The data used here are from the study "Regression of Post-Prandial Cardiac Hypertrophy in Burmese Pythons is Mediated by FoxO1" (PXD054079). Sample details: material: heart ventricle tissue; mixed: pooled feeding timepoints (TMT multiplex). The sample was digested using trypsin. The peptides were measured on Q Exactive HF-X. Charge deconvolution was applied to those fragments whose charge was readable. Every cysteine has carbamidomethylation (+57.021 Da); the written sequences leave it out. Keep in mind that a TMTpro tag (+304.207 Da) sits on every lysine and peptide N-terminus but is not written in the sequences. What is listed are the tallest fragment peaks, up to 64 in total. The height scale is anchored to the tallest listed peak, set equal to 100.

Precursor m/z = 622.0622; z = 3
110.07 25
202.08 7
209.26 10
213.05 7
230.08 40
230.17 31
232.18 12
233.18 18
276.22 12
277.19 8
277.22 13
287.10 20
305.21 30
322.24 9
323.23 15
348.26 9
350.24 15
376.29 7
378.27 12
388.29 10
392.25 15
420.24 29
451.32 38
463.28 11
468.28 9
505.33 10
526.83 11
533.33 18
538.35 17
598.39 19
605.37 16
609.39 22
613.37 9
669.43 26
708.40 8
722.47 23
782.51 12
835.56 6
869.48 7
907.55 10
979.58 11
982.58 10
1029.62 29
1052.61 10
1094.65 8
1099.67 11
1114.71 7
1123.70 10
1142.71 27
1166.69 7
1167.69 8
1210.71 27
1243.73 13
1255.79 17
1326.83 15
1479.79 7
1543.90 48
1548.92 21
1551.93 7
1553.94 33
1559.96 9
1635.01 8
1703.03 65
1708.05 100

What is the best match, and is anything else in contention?
YKEILASK
Est. probability: 0.99
Other contenders: none

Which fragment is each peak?
305.21 tag ion
451.32 y1
468.28 b1
538.35 y2
609.39 y3
722.47 y4
835.56 y5
1029.62 b3
1114.71 a4
1142.71 b4
1255.79 b5
1326.83 b6

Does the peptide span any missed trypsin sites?
Yes, 1; the enzyme did not cut after K2.

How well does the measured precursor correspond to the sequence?
Theory gives m/z 622.0623; the error is then -0.2 ppm.

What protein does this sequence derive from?
Actin-related protein 10 (ACTR10, A0A9F2N8Q0), residues 332 to 339.

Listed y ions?
y1, y2, y3, y4 and y5.